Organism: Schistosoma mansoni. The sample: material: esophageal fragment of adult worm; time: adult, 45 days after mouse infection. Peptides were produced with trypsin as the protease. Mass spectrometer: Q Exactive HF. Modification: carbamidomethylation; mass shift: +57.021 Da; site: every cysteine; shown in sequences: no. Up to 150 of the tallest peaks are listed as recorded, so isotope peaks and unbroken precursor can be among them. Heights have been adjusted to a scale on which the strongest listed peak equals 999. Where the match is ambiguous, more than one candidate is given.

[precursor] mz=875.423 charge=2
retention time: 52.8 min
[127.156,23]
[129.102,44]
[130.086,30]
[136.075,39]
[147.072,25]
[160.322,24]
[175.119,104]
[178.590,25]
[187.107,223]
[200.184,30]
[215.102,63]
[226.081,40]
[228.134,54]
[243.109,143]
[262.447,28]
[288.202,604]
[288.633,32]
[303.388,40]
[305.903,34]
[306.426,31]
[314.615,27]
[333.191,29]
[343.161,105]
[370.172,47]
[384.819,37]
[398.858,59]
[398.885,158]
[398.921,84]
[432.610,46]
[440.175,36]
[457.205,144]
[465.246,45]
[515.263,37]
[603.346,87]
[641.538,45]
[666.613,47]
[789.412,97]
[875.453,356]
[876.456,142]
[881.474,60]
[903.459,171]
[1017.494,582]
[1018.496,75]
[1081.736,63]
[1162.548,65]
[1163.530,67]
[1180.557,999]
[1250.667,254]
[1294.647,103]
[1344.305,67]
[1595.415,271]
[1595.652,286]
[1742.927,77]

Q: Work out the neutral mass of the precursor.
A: Using (m/z − 1.00728) × 2, the mass is 1748.831 Da.

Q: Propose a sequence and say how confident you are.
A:
- DVQNLYNNGETVDLR 99%

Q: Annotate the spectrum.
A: Imm-Y = 136.075; y(1) = 175.119; a(2) = 187.107; b(2) = 215.102; int. VQ = 228.134; int. QN = 243.109; y(2) = 288.202; b(3) = 343.161; b(4)-NH3 = 440.175; b(4) = 457.205; y(5) = 603.346; y(7) = 789.412; y(8) = 903.459; y(9) = 1017.494; y(9) isotope = 1018.496; y(10)-H2O = 1162.548; y(10)-NH3 = 1163.530; y(10) = 1180.557

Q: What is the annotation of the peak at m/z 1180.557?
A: m/z 1180.557 represents y(10), namely the last 10 residues (YNNGETVDLR), charge 1+.

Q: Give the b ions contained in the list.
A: b2, b3 and b4.

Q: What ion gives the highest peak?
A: Identity of m/z 1180.557: y(10) - the last 10 residues (YNNGETVDLR), charge 1+.

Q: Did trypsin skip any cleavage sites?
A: Zero missed sites.